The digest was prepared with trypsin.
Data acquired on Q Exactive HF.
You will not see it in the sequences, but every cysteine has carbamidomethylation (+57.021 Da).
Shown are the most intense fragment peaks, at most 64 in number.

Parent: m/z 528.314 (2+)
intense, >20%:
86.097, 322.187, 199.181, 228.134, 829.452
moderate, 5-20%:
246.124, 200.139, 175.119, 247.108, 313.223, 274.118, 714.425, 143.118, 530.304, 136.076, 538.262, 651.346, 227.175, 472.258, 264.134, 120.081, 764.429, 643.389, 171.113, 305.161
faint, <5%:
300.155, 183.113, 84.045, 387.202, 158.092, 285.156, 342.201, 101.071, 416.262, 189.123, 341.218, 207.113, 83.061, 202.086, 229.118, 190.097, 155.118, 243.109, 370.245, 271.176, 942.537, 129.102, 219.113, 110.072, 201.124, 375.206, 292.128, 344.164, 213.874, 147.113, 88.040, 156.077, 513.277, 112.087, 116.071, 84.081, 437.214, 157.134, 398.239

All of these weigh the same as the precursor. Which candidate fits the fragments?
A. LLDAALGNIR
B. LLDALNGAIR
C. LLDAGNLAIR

The answer is B.

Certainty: near certain
Identified fragments: 86.097 -> Imm-L/I, 199.181 -> a2, 228.134 -> LN internal, 829.452 -> y8, 200.139 -> LN-CO internal, 175.119 -> y1, 714.425 -> y7, 530.304 -> y5, 227.175 -> b2, 643.389 -> y6, 300.155 -> LDA internal, 158.092 -> y1-NH3, 285.156 -> LNG internal, 342.201 -> b3, 416.262 -> y4, 229.118 -> LD internal, 243.109 -> NGA internal, 271.176 -> y2-NH3, 942.537 -> y9, 201.124 -> LD-CO internal, 88.040 -> Imm-D, 513.277 -> y5-NH3, 112.087 -> Imm-R-NH3
Probably mixed in: QYLITDFR (2+), giving 292.128 -> b2, 322.187 -> y2, 437.214 -> y3, 538.262 -> y4, 651.346 -> y5, 764.429 -> y6